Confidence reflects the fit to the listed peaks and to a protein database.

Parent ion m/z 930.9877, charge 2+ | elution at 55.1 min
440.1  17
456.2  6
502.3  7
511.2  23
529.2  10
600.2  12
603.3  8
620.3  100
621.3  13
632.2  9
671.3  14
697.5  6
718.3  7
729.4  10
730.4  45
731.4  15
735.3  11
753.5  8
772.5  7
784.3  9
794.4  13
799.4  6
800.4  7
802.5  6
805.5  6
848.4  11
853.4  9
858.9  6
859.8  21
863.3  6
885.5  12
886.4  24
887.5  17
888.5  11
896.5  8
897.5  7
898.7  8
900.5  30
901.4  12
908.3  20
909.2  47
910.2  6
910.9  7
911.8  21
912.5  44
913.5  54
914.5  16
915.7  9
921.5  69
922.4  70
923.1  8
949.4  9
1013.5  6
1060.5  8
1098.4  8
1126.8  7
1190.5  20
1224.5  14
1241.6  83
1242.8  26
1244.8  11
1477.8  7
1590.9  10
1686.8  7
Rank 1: NRIASELQTIDMSNIR
Conf.: 0.99
Other possibilities: nothing close
Mods: none | Share of listed intensity explained: 46% | Bonds covered: 9 of 15
Fragment matches:
440.1  17 = n/a
456.2  6 = n/a
502.3  7 = n/a
511.2  23 = n/a
529.2  10 = n/a
600.2  12 = n/a
603.3  8 = y(5)-NH3
620.3  100 = y(5)
621.3  13 = y(5)+i
632.2  9 = n/a
671.3  14 = b(6)
697.5  6 = n/a
718.3  7 = y(6)-NH3
729.4  10 = n/a
730.4  45 = b(13)(2+) or y(13)-H2O(2+)
731.4  15 = n/a
735.3  11 = y(6)
753.5  8 = n/a
772.5  7 = n/a
784.3  9 = b(7)
794.4  13 = n/a
799.4  6 = n/a
800.4  7 = n/a
802.5  6 = n/a
805.5  6 = n/a
848.4  11 = y(7)
853.4  9 = n/a
858.9  6 = n/a
859.8  21 = n/a
863.3  6 = n/a
885.5  12 = n/a
886.4  24 = n/a
887.5  17 = n/a
888.5  11 = n/a
896.5  8 = n/a
897.5  7 = n/a
898.7  8 = n/a
900.5  30 = n/a
901.4  12 = n/a
908.3  20 = n/a
909.2  47 = n/a
910.2  6 = n/a
910.9  7 = n/a
911.8  21 = n/a
912.5  44 = b(8)
913.5  54 = n/a
914.5  16 = n/a
915.7  9 = n/a
921.5  69 = n/a
922.4  70 = precursor-H2O(2+)
923.1  8 = n/a
949.4  9 = y(8)
1013.5  6 = b(9)
1060.5  8 = y(9)-NH3
1098.4  8 = n/a
1126.8  7 = b(10)
1190.5  20 = y(10)
1224.5  14 = b(11)-NH3
1241.6  83 = b(11)
1242.8  26 = b(11)+i
1244.8  11 = n/a
1477.8  7 = y(13)
1590.9  10 = y(14)
1686.8  7 = b(15)

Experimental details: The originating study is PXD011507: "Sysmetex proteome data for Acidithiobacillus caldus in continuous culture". Biological source: Acidithiobacillus caldus. Recorded for this sample: strain: DSM 8584; genome: GCF_000175575.2; setting: axenic continuous culture, 38 °C; medium: Mackintosh basal salt medium with 5 mM potassium tetrathionate, pH 2.0. Digest: trypsin. Spectra were recorded on LTQ Orbitrap Elite using CID fragmentation. Fragment masses are of low resolution, good to about 0.5 m/z.